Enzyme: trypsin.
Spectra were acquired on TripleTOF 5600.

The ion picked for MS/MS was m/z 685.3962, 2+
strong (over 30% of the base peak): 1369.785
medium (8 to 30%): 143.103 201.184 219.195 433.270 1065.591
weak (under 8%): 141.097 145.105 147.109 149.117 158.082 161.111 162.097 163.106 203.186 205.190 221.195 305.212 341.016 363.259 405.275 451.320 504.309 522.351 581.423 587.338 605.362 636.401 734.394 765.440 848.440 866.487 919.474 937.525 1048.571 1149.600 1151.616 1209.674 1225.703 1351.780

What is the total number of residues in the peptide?
7 amino acid residues.

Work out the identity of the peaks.
m/z 1369.785: precursor
m/z 433.270: b1
m/z 305.212: whole tag
m/z 937.525: y6
m/z 504.309: b2
m/z 451.320: y1
m/z 848.440: b5
m/z 866.487: y5
m/z 919.474: b6
m/z 734.394: b4
m/z 522.351: y2
m/z 636.401: y3
m/z 405.275: a1
m/z 765.440: y4
m/z 605.362: b3
m/z 587.338: b3-H2O

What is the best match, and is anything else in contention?
[iTRAQ8plex]-QATENAK[iTRAQ8plex]
Chance of being right: 0.99

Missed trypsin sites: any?
Zero.

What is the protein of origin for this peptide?
Elongation factor 1-gamma (EEF1G, P26641), residues 126 to 132.